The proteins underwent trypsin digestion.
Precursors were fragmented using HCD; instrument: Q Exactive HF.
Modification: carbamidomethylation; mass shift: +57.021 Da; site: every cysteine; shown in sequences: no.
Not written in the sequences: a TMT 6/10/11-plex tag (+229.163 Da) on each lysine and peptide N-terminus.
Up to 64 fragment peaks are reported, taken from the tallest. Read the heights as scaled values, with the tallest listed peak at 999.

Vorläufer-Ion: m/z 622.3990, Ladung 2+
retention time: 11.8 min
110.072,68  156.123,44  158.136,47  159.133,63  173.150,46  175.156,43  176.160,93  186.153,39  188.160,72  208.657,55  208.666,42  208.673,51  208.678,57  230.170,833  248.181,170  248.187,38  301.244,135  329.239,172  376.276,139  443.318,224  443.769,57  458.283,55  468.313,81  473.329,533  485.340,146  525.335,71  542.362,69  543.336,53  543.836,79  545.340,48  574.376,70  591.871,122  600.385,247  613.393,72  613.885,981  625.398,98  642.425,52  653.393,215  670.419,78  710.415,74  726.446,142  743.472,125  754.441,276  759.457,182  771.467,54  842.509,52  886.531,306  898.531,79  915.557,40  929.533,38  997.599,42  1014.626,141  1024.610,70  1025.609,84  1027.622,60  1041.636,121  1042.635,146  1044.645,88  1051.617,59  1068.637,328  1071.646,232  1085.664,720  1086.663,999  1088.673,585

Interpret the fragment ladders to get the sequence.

Converting the precursor at m/z 622.3990 (2+) to neutral mass gives 1242.783 Da.

y-ion series, C-terminus onward, starting at 19.018 (water plus a proton):
y1 376.276: +357.258 = K(+229.16)
y2 473.329: +97.053 = P
y3 574.376: +101.047 = T
y5 759.457: +185.081 = possibly A + N, or G + Q
y6 915.557: +156.100 = R
Taking the last y ion from MH+ leaves 328.23 = V with the terminal +229.16

b series, N-terminal residue first, counted from a proton (1.007):
b1 329.239: +328.232 = V with the terminal +229.16
b2 485.340: +156.101 = R
b3 542.362: +57.022 = G
b4 670.419: +128.057 = Q
b5 771.467: +101.048 = T
From the last b ion to the whole peptide (MH+, less water): 454.31 = possibly K(+229.16) + P

For the matched peptide, VRGQTPK, the calculated mass is 1242.781 Da.

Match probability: 0.99
Fragment matches: 376.276 (y1+); 473.329 (y2+); 574.376 (y3+); 759.457 (y5+); 915.557 (y6+); 458.283 (y6++); 329.239 (b1+); 485.340 (b2+); 542.362 (b3+); 670.419 (b4+); 771.467 (b5+); 898.531 (y6-NH3+); 468.313 (b2-NH3+); 525.335 (b3-NH3+); 653.393 (b4-NH3+); 754.441 (b5-NH3+); 301.244 (a1+); 642.425 (a4+); 743.472 (a5+); 613.393 (prec-H2O++); 613.885 (prec-NH3++); 230.170 (whole tag)